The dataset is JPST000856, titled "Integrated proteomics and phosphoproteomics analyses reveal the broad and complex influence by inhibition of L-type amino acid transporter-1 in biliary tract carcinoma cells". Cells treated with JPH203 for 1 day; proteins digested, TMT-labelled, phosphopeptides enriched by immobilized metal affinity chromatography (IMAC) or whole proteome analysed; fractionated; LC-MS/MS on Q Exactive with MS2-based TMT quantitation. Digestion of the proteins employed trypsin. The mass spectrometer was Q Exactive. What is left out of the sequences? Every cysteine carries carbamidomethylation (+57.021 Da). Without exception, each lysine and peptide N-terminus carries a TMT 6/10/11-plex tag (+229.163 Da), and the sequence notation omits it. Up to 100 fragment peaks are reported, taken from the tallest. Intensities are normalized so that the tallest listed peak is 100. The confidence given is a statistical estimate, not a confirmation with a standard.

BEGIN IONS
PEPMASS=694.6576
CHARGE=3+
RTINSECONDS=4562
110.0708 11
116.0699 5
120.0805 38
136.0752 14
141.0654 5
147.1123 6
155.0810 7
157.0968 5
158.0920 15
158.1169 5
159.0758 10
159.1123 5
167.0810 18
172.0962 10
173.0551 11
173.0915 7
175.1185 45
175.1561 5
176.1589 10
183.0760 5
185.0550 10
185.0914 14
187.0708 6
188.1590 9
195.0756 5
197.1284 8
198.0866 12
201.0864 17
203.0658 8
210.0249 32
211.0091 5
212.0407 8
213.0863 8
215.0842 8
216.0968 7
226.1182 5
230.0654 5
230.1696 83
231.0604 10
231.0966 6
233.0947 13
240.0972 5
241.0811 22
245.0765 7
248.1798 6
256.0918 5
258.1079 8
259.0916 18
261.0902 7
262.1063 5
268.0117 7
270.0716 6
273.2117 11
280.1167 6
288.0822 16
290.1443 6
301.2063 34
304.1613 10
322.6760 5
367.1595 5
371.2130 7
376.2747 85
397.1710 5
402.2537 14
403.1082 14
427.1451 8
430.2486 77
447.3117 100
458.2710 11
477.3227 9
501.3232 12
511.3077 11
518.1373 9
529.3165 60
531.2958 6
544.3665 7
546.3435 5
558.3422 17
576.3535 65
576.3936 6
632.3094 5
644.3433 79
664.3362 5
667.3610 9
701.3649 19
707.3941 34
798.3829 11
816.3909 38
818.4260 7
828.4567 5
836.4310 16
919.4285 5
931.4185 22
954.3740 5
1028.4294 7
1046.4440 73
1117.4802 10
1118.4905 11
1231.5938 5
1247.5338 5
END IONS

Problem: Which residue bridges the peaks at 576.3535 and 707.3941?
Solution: A difference of 131.0406 is observed; it matches methionine (M), residue mass 131.0405.

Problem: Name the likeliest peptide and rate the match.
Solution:
  AEVDGDDDAEEMEAK (very high)

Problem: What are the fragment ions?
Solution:
447.3117 y2
376.2747 y1
230.1696 intact tag
644.3433 b4
430.2486 b2
1046.4440 b8
576.3535 y3
529.3165 b3
816.3909 b6
707.3941 y4
301.2063 b1
241.0811 int(EE-H2O)
931.4185 b7
701.3649 b5
259.0916 int(EE)
201.0864 int(AE)
558.3422 y3-H2O
836.4310 y5
288.0822 int(DGD)
403.1082 int(DGDD)
402.2537 a2
233.0947 int(EM-CO)
501.3232 a3
273.2117 a1
511.3077 b3-H2O
173.0551 int(DG)
798.3829 b6-H2O
1118.4905 b9 iso1
231.0604 int(DD)
1117.4802 b9
159.0758 int(DA-CO)
203.0658 int(DD-CO)
173.0915 int(AE-CO)
1028.4294 b8-H2O
261.0902 int(EM)
818.4260 y5-H2O
187.0708 int(DA)
231.0966 int(EE-CO)
183.0760 int(AE-H2O)

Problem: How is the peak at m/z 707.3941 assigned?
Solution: The signal at m/z 707.3941 is annotated y4: the last 4 residues (MEAK), charge 1+.

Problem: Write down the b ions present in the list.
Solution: b1, b2, b3, b4, b5, b6, b7, b8 and b9.